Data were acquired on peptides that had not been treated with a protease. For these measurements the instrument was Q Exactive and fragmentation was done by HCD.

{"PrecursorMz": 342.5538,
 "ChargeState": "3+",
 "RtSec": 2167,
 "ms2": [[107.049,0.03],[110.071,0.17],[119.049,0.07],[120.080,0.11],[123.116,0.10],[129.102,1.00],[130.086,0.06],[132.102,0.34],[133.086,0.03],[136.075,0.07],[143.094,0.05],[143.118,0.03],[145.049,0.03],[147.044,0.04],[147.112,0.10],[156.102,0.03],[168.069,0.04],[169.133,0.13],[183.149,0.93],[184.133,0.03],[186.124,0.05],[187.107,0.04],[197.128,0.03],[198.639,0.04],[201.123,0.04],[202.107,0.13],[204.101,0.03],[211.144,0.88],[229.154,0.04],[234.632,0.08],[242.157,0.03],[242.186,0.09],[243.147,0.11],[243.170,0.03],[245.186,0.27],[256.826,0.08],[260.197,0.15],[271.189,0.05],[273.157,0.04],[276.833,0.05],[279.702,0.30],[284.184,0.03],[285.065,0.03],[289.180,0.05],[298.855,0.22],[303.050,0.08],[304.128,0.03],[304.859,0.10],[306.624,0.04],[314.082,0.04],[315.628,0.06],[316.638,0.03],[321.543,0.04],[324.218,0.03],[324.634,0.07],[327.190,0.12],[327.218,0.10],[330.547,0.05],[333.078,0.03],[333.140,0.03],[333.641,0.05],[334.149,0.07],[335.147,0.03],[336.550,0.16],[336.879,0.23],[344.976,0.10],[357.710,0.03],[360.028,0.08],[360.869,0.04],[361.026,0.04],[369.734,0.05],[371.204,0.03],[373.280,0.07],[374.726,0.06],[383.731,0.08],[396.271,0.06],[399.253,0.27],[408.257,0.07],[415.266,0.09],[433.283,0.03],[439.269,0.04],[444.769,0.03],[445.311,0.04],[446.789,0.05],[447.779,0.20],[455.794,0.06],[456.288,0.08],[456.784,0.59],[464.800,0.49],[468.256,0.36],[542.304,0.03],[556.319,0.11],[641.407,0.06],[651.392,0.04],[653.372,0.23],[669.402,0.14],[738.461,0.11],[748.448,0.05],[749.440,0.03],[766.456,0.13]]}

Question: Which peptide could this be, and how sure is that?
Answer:
* PVRDGKIKL, confident

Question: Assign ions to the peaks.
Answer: 132.102 y1; 169.133 a2; 197.128 b2; 234.632 b4(2+); 242.186 y2-H2O; 243.170 y2-NH3; 260.197 y2; 271.189 y5-NH3(2+); 279.702 y5(2+); 327.190 b6(2+); 336.550 parent-H2O(3+); 336.879 parent-NH3(3+); 371.204 internal VRD; 373.280 y3; 374.726 b7-H2O(2+); 383.731 b7(2+); 415.266 y7(2+); 439.269 b8-NH3(2+); 447.779 b8(2+); 455.794 y8-H2O(2+); 456.288 y8-NH3(2+); 464.800 y8(2+); 468.256 b4; 653.372 b6; 738.461 a7; 748.448 b7-H2O; 766.456 b7

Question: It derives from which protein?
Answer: Lysine-specific demethylase 5B (KDM5B, Q9UGL1), residues 439 to 447.